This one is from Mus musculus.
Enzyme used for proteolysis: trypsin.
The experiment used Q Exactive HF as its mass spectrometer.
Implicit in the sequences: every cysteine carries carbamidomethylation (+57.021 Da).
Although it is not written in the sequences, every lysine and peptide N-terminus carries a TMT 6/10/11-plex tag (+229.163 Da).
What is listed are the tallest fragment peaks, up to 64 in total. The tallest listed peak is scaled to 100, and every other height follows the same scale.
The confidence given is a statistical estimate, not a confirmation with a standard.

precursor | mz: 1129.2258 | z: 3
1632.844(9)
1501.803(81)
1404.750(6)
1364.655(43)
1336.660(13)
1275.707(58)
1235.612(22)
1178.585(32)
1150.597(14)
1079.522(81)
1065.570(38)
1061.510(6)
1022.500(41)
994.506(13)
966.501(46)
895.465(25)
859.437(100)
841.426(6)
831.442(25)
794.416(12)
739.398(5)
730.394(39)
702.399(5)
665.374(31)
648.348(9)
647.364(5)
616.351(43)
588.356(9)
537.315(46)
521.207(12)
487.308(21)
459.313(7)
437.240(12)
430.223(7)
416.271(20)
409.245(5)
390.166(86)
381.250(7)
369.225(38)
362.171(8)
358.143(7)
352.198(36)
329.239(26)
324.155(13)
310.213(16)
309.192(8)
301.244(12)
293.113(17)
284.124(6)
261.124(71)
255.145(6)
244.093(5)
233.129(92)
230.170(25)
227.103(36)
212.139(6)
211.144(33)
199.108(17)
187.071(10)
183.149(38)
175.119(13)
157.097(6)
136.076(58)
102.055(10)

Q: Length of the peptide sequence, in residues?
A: Number of residues: 29.

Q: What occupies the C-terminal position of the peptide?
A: R, that is, arginine.

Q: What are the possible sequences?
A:
1. VSAENEYGVGEPYEMPEPIVATEQPAPPR: 99%

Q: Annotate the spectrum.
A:
859.437 b6
233.129 internal PY-CO
390.166 internal EPY
1501.803 y14
1079.522 b8
261.124 internal PY
1275.707 y12
136.076 Y immonium
966.501 y9
537.315 y5
616.351 b4
1364.655 b11
1022.500 b7
730.394 b5
183.149 internal PI-CO
369.225 y3
1065.570 y10
227.103 internal EP
352.198 y3-NH3
211.144 internal PI
1178.585 b9
665.374 y6
329.239 b1
895.465 y8
831.442 a6
230.170 intact tag
1235.612 b10
487.308 b3
416.271 b2
199.108 internal EP-CO
293.113 internal EY
310.213 internal PIV
1150.597 a9
175.119 y1
994.506 a7
1336.660 a11
324.155 internal PEP
301.244 a1
521.207 internal PYEM
437.240 internal PEPI
794.416 y7
102.055 E immonium
187.071 internal GE
1632.844 y15
648.348 y6-NH3
588.356 a4
358.143 internal EMP
459.313 a3
381.250 internal PIVA
1061.510 b8-H2O
1404.750 y13
255.145 y2-NH3
284.124 internal GEP
157.097 internal GV
841.426 b6-H2O
702.399 a5
244.093 internal EN

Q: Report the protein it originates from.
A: Titin (Ttn, A2ASS6), residues 30311 to 30339.